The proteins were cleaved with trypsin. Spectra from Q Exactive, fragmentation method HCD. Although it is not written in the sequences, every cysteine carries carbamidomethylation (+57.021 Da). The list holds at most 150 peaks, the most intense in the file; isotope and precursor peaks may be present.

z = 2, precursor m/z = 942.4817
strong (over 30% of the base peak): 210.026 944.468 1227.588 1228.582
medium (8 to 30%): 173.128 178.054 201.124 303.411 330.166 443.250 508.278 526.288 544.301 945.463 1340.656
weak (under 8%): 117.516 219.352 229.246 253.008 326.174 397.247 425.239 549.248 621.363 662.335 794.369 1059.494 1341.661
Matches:
1. TVELTLPADPANLDSEAK	uncertain, 50%
2. TVEITLPADPANLDSEAK	uncertain, 50%
Precursor neutral mass: 1882.949 Da
Interpreted peaks (first sequence): y12 (1227.588) | y9 (944.468) | y12+i (1228.582) | b5-H2O (526.288) | b2 (201.124) | b3 (330.166) | y9+i (945.463) | y13 (1340.656) | b5 (544.301) | b4 (443.250) | a2 (173.128) | y5 (549.248) | b4-H2O (425.239) | y10 (1059.494) | y6 (662.335) | y13+i (1341.661)